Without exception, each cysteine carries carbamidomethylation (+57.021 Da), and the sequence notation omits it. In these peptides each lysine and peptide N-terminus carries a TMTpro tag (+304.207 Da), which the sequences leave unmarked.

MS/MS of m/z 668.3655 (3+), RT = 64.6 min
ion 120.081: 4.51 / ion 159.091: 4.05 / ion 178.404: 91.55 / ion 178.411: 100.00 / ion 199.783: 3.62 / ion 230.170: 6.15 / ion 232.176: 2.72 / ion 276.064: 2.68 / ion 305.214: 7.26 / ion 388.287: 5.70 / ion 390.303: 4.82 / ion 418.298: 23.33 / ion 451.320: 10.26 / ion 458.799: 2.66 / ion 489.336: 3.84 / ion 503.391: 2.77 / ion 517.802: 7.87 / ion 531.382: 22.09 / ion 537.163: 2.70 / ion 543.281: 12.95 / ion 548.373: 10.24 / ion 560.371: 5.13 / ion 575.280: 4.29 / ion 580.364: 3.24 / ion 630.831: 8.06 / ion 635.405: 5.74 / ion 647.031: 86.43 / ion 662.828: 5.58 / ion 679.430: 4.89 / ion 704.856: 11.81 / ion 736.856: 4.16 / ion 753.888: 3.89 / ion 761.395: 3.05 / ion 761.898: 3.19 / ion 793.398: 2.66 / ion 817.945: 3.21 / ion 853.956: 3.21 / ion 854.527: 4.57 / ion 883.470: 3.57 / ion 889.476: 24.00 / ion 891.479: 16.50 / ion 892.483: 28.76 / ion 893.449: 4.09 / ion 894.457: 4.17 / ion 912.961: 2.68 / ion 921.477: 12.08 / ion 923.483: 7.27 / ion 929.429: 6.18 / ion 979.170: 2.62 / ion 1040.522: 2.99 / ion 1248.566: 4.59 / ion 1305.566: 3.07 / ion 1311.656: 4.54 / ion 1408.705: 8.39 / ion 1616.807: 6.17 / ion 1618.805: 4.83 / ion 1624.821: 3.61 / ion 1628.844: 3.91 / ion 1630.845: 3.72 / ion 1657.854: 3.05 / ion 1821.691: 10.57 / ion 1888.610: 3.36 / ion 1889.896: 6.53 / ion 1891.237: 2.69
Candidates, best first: {"LLPPEWM(ox)DVEK, carrying a sodium ion in place of a proton (+21.982 Da) at an undetermined site": "40%"}
Annotation:
  159.09 W immonium
  305.21 intact tag
  390.30 a1
  418.30 b1
  451.32 y1
  503.39 a2
  531.38 b2
  543.28 y6-64^2+
  575.28 y6^2+
  580.36 y2
  647.03 prec-64^3+
  679.43 y3
  704.86 y9-64^2+
  736.86 y9^2+
  761.40 y10-64^2+
  761.90 y10-64^2+ 13C
  793.40 y10^2+
  854.53 b5
  1311.66 y8-64
  1408.71 y9-64

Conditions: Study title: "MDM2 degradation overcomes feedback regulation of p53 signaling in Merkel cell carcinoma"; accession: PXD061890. Sample species: Homo sapiens. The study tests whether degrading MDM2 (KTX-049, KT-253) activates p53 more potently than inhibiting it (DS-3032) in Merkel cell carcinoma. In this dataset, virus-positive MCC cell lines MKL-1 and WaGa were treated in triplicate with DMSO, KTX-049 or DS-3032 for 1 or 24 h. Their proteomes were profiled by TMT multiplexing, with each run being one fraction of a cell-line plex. For digestion, trypsin was used. The fragmentation method was HCD, and the measurements were made on Orbitrap Fusion Lumos.